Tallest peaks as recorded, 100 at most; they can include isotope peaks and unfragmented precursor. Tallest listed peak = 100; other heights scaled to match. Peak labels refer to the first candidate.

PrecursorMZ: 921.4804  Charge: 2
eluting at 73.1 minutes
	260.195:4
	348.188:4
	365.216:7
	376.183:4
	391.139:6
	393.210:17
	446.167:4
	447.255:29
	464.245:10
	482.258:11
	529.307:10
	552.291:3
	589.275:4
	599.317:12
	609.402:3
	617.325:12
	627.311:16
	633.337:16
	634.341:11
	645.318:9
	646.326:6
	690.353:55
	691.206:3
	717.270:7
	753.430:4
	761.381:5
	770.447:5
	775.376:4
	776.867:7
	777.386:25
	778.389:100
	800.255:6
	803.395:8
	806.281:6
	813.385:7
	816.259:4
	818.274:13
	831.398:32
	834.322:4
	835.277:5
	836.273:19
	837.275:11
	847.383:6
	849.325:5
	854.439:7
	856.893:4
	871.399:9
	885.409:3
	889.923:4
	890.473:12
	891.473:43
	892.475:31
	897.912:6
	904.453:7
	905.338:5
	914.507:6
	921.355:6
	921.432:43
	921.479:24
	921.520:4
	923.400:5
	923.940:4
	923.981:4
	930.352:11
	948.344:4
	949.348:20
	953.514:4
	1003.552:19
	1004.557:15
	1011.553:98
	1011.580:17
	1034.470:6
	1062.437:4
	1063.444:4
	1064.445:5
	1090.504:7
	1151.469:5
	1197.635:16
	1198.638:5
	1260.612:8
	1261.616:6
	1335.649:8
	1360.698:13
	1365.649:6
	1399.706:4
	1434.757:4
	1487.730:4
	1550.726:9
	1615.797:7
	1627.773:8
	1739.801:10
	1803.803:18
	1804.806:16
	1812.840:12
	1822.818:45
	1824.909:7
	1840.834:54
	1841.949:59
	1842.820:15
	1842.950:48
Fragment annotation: 529.307 y5, 770.447 y7 +IQ, 914.507 y9 +GS, 1011.553 y10 +P, 1197.635 y11 +W, 599.317 y11++, 1360.698 y12 +Y, 482.258 b5, 645.318 b6 +Y, 831.398 b7 +W, 753.430 y7-NH3, 393.210 b4-H2O, 464.245 b5-H2O, 627.311 b6-H2O, 813.385 b7-H2O, 617.325 a6, 921.479 p++, 1841.949 p, 348.188 internal IAY, 646.326 b6 M+1, 1198.638 y11 M+1, 1842.950 p M+1
Peptide candidates:
1) EPAIAYWPGSIQPGVTR | 0.90
PTMs: none
Calculated monoisotopic mass: 1840.9472 Da
Bond coverage: 6 of 16
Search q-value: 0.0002
Precursor neutral mass: 1840.946 Da
Order taken from the database: E1-A5, G9-S10, I11-Q12, P13-R17
Looks chimeric with: VQQQVVAGMNYMFTVK [z=2] - 1090.504 y9, 1260.612 y11, 1487.730 y13, 1615.797 y14

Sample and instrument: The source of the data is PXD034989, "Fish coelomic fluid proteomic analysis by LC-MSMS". The proteins had been digested by trypsin. The mass spectrometer was timsTOF Pro.